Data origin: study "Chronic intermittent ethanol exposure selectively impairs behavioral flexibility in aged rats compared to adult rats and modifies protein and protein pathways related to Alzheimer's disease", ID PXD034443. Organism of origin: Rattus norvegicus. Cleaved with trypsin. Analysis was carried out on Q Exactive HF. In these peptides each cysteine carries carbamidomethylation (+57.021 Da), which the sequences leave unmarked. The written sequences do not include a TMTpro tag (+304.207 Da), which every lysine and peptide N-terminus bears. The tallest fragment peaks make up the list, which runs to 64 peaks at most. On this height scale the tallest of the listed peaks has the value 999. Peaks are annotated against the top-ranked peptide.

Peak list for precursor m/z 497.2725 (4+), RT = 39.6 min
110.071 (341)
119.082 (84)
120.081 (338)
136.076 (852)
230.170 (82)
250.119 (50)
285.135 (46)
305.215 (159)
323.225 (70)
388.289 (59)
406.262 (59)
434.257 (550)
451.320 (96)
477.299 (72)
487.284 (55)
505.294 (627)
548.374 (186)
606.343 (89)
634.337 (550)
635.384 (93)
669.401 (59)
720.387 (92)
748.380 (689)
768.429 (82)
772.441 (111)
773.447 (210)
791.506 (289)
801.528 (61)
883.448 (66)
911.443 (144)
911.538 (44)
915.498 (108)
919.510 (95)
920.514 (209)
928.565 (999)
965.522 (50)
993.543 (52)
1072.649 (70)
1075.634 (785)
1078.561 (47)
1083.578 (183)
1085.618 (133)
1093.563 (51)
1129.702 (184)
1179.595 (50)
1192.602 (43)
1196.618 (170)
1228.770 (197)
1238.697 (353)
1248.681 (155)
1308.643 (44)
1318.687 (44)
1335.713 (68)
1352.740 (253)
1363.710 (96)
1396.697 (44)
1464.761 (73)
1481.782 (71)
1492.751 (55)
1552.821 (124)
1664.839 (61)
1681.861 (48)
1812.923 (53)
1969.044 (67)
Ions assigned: y1 +K = 451.320, y2 +P = 548.374, y4 +SR = 791.506, y5 +H = 928.565, y6 +F = 1075.634, y7 +Y = 1238.697, y8 +N = 1352.740, y9 +E = 1481.782, y10 +A = 1552.821, b1 +E = 434.257, b2 +A = 505.294, b3 +E = 634.337, b4 +N = 748.380, b5 +Y = 911.443, y5-NH3 = 911.538, y8-NH3 = 1335.713, y9-NH3 = 1464.761, b2-H2O = 487.284, a1 = 406.262, a2 = 477.299, a3 = 606.343, a4 = 720.387, a5 = 883.448, parent²⁺ = 993.543, internal FH = 285.135, H immonium = 110.071, F immonium = 120.081, Y immonium = 136.076, intact tag = 305.215
Likeliest peptide: EAENYFHSRPK
Confidence in the match: firm, 99%
Modified residues: only the fixed ones
Theoretical neutral mass: 1985.0616 Da
Precursor mass error: -0.4 ppm
Explained intensity: 72%
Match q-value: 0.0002
From protein: Pyridoxine-5'-phosphate oxidase (Pnpo, O88794)
Taxon: Rattus norvegicus
Measured neutral mass: 1985.061 Da
Stretches of unproven order: S8-R9